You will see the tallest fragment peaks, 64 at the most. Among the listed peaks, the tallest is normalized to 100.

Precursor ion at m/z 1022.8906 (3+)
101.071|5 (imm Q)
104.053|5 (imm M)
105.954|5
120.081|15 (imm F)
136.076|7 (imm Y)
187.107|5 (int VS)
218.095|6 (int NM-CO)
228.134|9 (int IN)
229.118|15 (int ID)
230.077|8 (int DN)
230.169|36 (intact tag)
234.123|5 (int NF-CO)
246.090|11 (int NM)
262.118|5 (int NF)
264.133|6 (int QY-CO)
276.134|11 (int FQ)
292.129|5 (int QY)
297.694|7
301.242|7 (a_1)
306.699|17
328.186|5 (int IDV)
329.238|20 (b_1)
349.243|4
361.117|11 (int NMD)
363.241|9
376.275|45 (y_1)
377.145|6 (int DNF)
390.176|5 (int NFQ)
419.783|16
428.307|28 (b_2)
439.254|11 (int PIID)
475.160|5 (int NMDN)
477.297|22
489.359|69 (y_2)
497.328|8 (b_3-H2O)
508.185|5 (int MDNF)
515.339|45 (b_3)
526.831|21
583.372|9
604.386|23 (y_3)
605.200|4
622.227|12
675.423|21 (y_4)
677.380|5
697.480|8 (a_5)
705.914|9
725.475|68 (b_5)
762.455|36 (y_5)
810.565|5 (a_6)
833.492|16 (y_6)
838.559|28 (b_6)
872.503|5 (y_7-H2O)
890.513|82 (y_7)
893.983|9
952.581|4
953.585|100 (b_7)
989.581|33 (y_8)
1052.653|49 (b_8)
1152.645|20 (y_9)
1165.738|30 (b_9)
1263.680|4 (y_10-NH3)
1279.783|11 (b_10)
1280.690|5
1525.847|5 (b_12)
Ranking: {"[TMT6plex]-VVSPIIDVINMDNFQYVGASADLK[TMT6plex]": "99%"}
Theoretical neutral mass: 3065.6513 Da
Cleavages seen: 19 of 23
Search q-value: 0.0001
Protein match: Polypeptide N-acetylgalactosaminyltransferase 2 (GALNT2, Q10471)
Protein positions: 248-271
Species: Homo sapiens
Precursor neutral mass: 3065.650 Da
Order not shown by the fragments: P4-I5, M11-D12, N13-Q15

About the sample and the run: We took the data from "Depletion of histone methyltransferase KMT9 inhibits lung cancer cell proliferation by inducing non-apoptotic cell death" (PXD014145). The origin of the sample is Homo sapiens. Recorded for this sample: strain: A549; material: cells; time: 3 days after transfection; medium: DMEM with 10% fetal calf serum; mixed conditions: siControl and siKMT9alpha knock-down, 4 replicates each. The digest was prepared with trypsin. Setup: Q Exactive, HCD.